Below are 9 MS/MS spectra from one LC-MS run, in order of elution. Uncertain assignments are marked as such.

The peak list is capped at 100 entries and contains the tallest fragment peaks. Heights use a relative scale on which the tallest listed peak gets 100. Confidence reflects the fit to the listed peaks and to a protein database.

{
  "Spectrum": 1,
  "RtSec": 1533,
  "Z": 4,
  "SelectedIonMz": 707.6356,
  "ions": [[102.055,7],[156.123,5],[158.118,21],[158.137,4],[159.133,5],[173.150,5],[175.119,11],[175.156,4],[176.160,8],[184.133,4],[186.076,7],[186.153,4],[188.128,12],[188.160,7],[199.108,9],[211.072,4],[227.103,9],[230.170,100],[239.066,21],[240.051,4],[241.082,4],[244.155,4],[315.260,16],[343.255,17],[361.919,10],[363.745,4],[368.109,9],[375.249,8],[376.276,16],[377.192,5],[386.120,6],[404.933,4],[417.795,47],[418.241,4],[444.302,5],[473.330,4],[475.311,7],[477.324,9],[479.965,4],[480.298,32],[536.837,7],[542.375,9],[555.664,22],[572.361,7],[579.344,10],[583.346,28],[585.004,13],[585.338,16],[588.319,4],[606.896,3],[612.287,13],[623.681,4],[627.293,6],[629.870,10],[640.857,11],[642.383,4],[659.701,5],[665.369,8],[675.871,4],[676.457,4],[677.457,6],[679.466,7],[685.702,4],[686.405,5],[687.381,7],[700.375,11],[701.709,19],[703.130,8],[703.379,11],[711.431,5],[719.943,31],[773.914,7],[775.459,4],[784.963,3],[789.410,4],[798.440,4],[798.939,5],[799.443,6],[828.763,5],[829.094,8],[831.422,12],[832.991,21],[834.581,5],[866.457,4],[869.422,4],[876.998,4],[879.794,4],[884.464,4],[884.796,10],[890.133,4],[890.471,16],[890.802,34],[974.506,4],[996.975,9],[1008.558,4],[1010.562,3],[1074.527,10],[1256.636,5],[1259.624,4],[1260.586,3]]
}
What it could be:
1. [TMT6plex]-ITQNSGEDK[TMT6plex]DDSEDK[TMT6plex]TK[TMT6plex] at M+1	99%
Share of listed intensity explained: 40% | Bond coverage: 11 of 16 | Protein's organism: Mus musculus | Observed mass: 2826.513 Da (M+1 peak) | Order not shown by the fragments: S5-D8, K9-D10, S12-E13
Annotation:
- 376.276: y1
- 477.324: y2
- 834.581: y3
- 417.795: y3++
- 475.311: y4++
- 583.346: y6++
- 640.857: y7++
- 876.998: y9++
- 585.004: y9+++
- 828.763: y16+++
- 343.255: b1
- 444.302: b2
- 572.361: b3
- 686.405: b4
- 1074.527: b8
- 773.914: b10++
- 831.422: b11++
- 996.975: b14++
- 315.260: a1
- 703.130: prec-NH3++++
- 588.319: int DK[TMT6plex]D
- 703.379: int EDK[TMT6plex]T
- 102.055: imm(E)
- 230.170: intact tag
- 585.338: y9+++ isotope
- 829.094: y16+++ isotope

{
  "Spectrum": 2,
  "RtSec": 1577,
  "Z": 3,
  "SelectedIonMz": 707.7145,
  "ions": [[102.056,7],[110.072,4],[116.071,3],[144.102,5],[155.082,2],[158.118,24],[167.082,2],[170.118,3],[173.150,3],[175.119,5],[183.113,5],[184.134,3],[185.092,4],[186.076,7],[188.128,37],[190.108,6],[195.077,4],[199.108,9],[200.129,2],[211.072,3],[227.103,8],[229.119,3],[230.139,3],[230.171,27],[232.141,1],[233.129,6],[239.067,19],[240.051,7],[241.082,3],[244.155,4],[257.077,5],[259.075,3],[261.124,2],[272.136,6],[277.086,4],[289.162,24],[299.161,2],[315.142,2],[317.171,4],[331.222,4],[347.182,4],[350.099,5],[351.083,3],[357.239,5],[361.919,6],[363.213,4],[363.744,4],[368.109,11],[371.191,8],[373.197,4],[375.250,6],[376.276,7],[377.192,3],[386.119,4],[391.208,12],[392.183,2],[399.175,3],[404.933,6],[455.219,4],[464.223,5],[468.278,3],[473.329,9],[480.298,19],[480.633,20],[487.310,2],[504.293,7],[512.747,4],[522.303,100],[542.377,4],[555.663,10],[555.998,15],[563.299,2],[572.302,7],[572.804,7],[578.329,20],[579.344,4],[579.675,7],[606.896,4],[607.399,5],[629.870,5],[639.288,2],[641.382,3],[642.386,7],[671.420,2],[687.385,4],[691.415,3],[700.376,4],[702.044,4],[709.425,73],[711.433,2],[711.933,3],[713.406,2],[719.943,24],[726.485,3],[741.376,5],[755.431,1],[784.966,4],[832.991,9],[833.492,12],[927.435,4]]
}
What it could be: unknown
Observed mass: 2120.122 Da

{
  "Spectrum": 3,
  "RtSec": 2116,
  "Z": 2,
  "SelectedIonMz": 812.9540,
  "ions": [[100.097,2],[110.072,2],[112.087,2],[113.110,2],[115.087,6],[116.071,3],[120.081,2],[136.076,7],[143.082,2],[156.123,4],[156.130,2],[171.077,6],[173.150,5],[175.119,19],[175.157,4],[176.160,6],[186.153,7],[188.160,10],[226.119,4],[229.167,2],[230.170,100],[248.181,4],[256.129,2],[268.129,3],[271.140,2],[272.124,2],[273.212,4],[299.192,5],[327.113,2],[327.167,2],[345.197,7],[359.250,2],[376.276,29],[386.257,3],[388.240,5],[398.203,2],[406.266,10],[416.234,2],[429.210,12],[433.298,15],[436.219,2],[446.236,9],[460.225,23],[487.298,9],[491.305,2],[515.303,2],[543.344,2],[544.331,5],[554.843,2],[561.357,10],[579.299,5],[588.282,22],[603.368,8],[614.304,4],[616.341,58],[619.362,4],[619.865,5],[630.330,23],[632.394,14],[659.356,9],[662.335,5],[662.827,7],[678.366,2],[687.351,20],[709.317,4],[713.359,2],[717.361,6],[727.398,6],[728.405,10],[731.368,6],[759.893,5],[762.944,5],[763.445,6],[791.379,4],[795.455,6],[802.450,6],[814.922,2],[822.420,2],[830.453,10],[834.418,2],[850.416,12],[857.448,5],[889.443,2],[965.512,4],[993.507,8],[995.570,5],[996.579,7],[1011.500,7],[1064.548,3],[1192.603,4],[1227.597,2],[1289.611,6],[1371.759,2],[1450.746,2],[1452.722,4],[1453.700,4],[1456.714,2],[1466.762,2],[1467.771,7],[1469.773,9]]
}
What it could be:
1. [TMT6plex]-GK[Succinyl]DSLYAQGK[TMT6plex]	90%
Share of listed intensity explained: 35% | Bond coverage: 8 of 9 | Observed mass: 1623.893 Da | Order not shown by the fragments: G1-K2
Annotation:
- 376.276: y1
- 433.298: y2
- 561.357: y3
- 632.394: y4
- 795.455: y5
- 995.570: y7
- 515.303: b2
- 630.330: b3
- 717.361: b4
- 830.453: b5
- 993.507: b6
- 1064.548: b7
- 1192.603: b8
- 359.250: y1-NH3
- 543.344: y3-H2O
- 544.331: y3-NH3
- 802.450: a5
- 965.512: a6
- 136.076: imm(Y)
- 230.170: intact tag

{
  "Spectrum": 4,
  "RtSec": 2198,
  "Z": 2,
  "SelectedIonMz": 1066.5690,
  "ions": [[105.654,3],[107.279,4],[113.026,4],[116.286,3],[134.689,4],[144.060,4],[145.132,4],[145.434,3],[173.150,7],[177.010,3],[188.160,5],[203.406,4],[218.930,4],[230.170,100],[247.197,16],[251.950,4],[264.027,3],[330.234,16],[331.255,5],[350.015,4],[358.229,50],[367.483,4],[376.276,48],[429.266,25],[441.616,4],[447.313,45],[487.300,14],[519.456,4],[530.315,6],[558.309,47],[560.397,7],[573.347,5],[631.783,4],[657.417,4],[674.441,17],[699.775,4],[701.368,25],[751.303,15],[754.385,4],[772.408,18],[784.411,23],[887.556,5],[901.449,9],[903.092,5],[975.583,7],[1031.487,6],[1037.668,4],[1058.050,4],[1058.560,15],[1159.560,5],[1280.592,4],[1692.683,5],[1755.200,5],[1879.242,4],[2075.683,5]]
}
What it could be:
1. [TMT6plex]-QAEE[Methyl]AEEQSNVNLAK[TMT6plex]	90%
Share of listed intensity explained: 65% | Bond coverage: 11 of 14 | Observed mass: 2131.123 Da | Order not shown by the fragments: E7-S9, N10-V11
Annotation:
- 376.276: y1
- 447.313: y2
- 560.397: y3
- 674.441: y4
- 887.556: y6
- 358.229: b1
- 429.266: b2
- 558.309: b3
- 701.368: b4
- 772.408: b5
- 901.449: b6
- 657.417: y4-NH3
- 330.234: a1
- 530.315: a3
- 1058.050: prec-NH3++
- 230.170: intact tag

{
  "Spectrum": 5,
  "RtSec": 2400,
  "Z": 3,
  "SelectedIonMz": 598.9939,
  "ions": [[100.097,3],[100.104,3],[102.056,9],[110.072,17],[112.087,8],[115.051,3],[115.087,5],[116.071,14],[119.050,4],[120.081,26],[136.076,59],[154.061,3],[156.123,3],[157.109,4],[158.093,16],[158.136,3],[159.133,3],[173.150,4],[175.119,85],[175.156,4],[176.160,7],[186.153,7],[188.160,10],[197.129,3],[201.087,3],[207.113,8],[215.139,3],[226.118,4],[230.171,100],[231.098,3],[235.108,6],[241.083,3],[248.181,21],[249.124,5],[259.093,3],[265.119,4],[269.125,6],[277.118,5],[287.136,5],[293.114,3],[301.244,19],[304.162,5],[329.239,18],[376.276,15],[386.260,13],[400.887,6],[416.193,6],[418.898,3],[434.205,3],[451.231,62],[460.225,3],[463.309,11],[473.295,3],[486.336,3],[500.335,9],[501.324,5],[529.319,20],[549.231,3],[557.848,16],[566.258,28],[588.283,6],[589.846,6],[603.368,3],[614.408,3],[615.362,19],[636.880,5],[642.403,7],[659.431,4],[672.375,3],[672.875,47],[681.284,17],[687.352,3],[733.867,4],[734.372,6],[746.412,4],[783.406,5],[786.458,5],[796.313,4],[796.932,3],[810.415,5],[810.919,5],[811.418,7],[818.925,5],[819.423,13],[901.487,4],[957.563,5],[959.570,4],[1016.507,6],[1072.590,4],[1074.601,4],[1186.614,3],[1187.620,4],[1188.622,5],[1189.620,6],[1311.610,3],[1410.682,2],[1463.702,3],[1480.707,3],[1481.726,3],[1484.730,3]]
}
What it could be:
1. [TMT6plex]-VGE[Methyl]LK[TMT6plex]DDDFER	90%
Share of listed intensity explained: 59% | Bond coverage: 10 of 10 | Protein's organism: Mus musculus | Observed mass: 1793.960 Da | Order not shown by the fragments: none
Annotation:
- 175.119: y1
- 304.162: y2
- 451.231: y3
- 226.118: y3++
- 566.258: y4
- 681.284: y5
- 796.313: y6
- 733.867: y10++
- 329.239: b1
- 386.260: b2
- 529.319: b3
- 642.403: b4
- 500.335: b5++
- 557.848: b6++
- 615.362: b7++
- 672.875: b8++
- 746.412: b9++
- 157.109: y1-H2O
- 158.093: y1-NH3
- 287.136: y2-NH3
- 434.205: y3-NH3
- 549.231: y4-NH3
- 301.244: a1
- 501.324: a3
- 614.408: a4
- 201.087: int GE[Methyl]
- 249.124: int FE-CO
- 277.118: int FE
- 473.295: int K[TMT6plex]D
- 102.056: imm(E)
- 112.087: imm(R-NH3)
- 120.081: imm(F)
- 230.171: intact tag
- 734.372: y10++ isotope

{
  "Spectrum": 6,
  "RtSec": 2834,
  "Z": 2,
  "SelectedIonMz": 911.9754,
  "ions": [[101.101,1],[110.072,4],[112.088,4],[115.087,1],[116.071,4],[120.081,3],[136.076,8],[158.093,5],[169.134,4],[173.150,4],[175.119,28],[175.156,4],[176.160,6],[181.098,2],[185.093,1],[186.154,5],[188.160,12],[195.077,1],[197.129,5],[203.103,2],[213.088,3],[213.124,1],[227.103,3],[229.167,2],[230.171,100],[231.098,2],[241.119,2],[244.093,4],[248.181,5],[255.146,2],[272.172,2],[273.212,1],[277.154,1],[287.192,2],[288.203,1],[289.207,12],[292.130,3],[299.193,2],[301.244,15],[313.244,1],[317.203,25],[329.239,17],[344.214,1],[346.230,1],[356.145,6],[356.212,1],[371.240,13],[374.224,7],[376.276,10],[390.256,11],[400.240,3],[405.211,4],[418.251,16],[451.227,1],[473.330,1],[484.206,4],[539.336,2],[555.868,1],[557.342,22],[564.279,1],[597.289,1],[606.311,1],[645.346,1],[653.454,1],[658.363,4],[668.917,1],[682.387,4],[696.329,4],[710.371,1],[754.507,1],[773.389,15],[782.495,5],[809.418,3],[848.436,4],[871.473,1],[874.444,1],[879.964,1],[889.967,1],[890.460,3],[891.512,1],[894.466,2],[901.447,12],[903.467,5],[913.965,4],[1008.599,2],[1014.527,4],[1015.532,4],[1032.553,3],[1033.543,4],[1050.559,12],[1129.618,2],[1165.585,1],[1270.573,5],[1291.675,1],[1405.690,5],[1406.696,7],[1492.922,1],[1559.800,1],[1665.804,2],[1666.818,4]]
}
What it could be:
1. [TMT6plex]-STPE[Methyl]DQILYQTER	90%
Share of listed intensity explained: 56% | Bond coverage: 9 of 12 | Protein's organism: Mus musculus | Observed mass: 1821.936 Da | Order not shown by the fragments: P3-E4, Y9-Q10, T11-E12
Annotation:
- 175.119: y1
- 405.211: y3
- 696.329: y5
- 809.418: y6
- 1050.559: y8
- 1165.585: y9
- 1405.690: y11
- 317.203: b1
- 418.251: b2
- 658.363: b4
- 773.389: b5
- 901.447: b6
- 1014.527: b7
- 158.093: y1-NH3
- 1032.553: y8-H2O
- 400.240: b2-H2O
- 289.207: a1
- 390.256: a2
- 903.467: prec-NH3++
- 356.145: int PE[Methyl]D
- 484.206: int PE[Methyl]DQ
- 597.289: int PE[Methyl]DQI
- 710.371: int PE[Methyl]DQIL
- 112.088: imm(R-NH3)
- 136.076: imm(Y)
- 230.171: intact tag
- 1015.532: b7 isotope
- 1406.696: y11 isotope

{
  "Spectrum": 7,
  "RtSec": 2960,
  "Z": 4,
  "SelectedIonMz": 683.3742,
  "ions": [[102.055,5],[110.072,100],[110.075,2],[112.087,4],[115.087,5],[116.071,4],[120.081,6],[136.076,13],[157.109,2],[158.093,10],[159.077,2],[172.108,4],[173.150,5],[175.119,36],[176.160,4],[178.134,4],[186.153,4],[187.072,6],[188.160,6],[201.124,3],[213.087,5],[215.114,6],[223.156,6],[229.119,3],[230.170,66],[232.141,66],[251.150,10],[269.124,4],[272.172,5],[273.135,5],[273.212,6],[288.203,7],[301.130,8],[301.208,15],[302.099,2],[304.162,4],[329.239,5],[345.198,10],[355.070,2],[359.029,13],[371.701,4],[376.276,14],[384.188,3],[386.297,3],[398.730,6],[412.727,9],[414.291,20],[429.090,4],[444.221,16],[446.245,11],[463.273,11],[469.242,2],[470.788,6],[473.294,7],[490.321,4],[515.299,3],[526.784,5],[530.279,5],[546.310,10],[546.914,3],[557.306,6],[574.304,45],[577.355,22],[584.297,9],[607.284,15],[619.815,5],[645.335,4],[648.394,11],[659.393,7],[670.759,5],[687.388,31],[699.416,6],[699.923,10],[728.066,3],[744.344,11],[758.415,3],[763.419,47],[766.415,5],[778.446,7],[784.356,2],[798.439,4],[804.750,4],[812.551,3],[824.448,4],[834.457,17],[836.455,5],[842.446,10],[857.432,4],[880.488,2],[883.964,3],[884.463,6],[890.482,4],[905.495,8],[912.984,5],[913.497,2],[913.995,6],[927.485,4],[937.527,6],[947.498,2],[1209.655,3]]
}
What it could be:
1. [TMT6plex]-ALYADAAPGDK[TMT6plex]N[Deamidated]LLLHYPDGR at M+1	90%
Share of listed intensity explained: 58% | Bond coverage: 15 of 20 | Protein's organism: Mus musculus | Observed mass: 2729.468 Da (M+1 peak) | Order not shown by the fragments: P8-D10, K11-L13, P18-D19
Annotation:
- 175.119: y1
- 232.141: y2
- 444.221: y4
- 607.284: y5
- 744.344: y6
- 857.432: y7
- 778.446: y11++
- 301.208: b1
- 414.291: b2
- 577.355: b3
- 648.394: b4
- 763.419: b5
- 834.457: b6
- 905.495: b7
- 880.488: b13++
- 157.109: y1-H2O
- 158.093: y1-NH3
- 215.114: y2-NH3
- 273.212: a1
- 386.297: a2
- 159.077: int AD-CO
- 187.072: int AD
- 201.124: int N[Deamidated]L-CO
- 213.087: int PD
- 223.156: int LH-CO
- 229.119: int N[Deamidated]L
- 251.150: int LH
- 273.135: int HY-CO
- 301.130: int HY
- 473.294: int DK[TMT6plex]
- 110.072: imm(H)
- 112.087: imm(R-NH3)
- 136.076: imm(Y)
- 230.170: intact tag

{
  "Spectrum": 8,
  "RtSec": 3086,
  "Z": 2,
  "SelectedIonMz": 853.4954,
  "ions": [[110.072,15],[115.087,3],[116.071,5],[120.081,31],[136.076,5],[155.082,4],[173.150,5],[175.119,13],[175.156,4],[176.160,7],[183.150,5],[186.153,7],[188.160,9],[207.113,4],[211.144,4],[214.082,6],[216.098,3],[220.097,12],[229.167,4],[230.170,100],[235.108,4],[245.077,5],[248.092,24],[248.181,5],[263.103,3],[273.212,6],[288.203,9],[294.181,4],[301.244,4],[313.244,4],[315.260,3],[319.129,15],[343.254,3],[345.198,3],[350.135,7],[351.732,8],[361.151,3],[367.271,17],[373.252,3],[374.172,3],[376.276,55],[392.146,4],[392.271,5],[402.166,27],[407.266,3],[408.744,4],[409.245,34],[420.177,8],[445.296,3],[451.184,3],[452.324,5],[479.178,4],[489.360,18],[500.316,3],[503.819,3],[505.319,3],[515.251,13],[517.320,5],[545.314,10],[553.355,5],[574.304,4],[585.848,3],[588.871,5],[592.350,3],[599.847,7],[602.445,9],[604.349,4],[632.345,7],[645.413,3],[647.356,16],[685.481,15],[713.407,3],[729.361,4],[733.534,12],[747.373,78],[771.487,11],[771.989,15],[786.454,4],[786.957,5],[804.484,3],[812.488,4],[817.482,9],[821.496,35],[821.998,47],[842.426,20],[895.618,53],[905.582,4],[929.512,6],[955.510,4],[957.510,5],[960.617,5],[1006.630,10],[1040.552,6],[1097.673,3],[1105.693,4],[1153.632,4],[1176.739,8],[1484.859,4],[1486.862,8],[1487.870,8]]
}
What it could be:
1. [TMT6plex]-SK[Succinyl]SDPIM[Oxidation]LLK[TMT6plex]	85%
2. something else	15%
Share of listed intensity explained: 44% | Bond coverage: 7 of 9 | Protein's organism: Mus musculus | Observed mass: 1704.976 Da | Order not shown by the fragments: S1-K2, P5-I6
Annotation:
- 376.276: y1
- 489.360: y2
- 602.445: y3
- 545.314: b2
- 632.345: b3
- 747.373: b4
- 957.510: b6
- 685.481: y4-CH4SO
- 895.618: y6-CH4SO
- 1097.673: y8-CH4SO
- 729.361: b4-H2O
- 1040.552: b7-CH4SO
- 1153.632: b8-CH4SO
- 517.320: a2
- 604.349: a3
- 929.512: a6
- 821.496: prec-CH4SO++
- 230.170: intact tag
- 821.998: prec-CH4SO++ isotope

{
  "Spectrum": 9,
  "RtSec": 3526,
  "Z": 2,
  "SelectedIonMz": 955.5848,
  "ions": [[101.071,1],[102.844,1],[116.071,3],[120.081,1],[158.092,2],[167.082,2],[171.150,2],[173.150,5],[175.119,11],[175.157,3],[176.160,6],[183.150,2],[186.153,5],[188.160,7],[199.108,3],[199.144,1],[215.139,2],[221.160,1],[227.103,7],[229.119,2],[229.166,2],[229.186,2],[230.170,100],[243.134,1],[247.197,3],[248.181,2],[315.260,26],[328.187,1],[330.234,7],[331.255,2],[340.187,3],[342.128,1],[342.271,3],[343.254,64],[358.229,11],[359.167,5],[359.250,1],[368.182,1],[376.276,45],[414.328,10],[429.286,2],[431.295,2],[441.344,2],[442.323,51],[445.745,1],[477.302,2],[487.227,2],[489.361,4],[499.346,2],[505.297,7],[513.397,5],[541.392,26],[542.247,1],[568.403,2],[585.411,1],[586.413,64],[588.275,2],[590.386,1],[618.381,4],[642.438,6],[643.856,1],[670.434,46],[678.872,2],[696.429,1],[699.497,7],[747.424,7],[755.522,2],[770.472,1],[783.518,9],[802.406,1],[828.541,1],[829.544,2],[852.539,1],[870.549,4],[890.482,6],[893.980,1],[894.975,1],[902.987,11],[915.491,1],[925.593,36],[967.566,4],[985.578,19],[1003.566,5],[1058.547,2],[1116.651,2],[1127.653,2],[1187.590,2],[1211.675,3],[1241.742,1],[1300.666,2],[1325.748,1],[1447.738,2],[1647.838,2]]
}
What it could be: no confident match
Observed mass: 1909.155 Da

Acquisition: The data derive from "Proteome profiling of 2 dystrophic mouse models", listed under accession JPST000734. The sample analysed here came from Mus musculus. Experimental condition: strain: C57BL/6 background; material: tibialis anterior muscle; health: mixed: healthy and Duchenne muscular dystrophy models; time: 16 weeks of age; multiplexed genotypes: wild type, mdx, mdx52 (3 mice each); fraction: IEF fraction 38. Digested with trypsin. How were the spectra acquired? On Q Exactive, using HCD.